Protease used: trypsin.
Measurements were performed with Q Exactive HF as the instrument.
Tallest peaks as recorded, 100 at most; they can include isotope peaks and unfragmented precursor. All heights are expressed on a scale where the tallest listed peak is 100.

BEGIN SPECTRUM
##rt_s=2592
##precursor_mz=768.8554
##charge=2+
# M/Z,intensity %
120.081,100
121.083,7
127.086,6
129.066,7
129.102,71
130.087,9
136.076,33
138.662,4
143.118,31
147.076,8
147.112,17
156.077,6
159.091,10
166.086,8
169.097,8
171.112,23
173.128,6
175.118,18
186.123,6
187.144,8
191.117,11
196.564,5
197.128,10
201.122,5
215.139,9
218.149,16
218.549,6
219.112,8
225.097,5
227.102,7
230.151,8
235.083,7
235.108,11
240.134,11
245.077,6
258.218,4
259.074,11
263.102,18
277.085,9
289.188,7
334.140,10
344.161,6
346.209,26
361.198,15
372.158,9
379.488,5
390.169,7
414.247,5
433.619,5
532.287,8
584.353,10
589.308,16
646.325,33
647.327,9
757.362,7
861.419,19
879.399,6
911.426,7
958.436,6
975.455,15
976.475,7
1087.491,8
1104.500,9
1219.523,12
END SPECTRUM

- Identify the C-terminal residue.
  Lysine (K)

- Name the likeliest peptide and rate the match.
  * VAFDENSQGGWGAAK: 99%

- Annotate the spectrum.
  imm F (120.081) | imm F M+1 (121.083) | int GA (129.066) | y1-H2O (129.102) | y1-NH3 (130.087) | a2 (143.118) | y1 (147.112) | imm W (159.091) | b2 (171.112) | int AF-CO (191.117) | y2-NH3 (201.122) | y2 (218.149) | int AF (219.112) | int FD-CO (235.108) | int DE (245.077) | int FD (263.102) | y3 (289.188) | int AFD (334.140) | y4 (346.209) | y5 (532.287) | y6 (589.308) | y7 (646.325) | y7 M+1 (647.327) | y8-NH3 (757.362) | y9 (861.419) | y10-NH3 (958.436) | y10 (975.455) | y11-NH3 (1087.491) | y11 (1104.500) | y12 (1219.523)

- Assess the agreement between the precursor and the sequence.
  Computed m/z 768.8575, giving -2.7 ppm error.

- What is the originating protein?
  Allergen Asp f 4 (Aud_000498, A0A8E0QKQ7, Aspergillus udagawae), residues 210 to 224; the same sequence is also encoded elsewhere (other genes: 2).

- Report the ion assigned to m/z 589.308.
  m/z 589.308 is y6: the last 6 residues (GWGAAK), charge 1+.